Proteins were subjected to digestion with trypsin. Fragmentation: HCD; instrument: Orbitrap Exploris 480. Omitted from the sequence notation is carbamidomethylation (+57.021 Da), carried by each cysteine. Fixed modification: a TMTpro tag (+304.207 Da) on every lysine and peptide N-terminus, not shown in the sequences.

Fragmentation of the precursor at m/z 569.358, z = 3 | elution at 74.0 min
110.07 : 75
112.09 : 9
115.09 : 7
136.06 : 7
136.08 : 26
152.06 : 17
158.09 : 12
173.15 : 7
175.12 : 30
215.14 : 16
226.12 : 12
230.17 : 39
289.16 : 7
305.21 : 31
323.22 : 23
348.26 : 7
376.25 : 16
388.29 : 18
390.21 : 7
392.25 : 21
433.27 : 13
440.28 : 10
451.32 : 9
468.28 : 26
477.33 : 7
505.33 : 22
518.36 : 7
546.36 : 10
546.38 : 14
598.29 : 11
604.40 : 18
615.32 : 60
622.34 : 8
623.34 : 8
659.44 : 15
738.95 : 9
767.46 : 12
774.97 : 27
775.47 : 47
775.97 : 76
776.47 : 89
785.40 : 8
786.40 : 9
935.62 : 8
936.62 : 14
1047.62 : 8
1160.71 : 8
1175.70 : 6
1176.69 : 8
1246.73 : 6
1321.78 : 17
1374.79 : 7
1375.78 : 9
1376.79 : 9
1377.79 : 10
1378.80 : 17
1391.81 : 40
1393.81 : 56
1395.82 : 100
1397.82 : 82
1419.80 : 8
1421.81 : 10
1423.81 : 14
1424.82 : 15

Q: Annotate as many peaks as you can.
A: imm. R-NH3 112.09, y(1)-NH3 158.09, y(1) 175.12, y(3) 289.16, tag ion 305.21, a(1) 348.26, b(1) 376.25, y(4) 390.21, b(2) 433.27, a(3) 518.36, b(3) 546.36, b(5) 2+ 546.38, y(6)-NH3 598.29, y(6) 615.32, b(4) 659.44, y(7) 1047.62, y(8) 1160.71

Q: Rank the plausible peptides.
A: AGLLKPQTGGR - secure

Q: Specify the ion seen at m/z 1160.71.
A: m/z 1160.71, ion y(8), the last 8 residues (LKPQTGGR), charge 1+.

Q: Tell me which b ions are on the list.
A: b1, b2, b3, b4 and b5.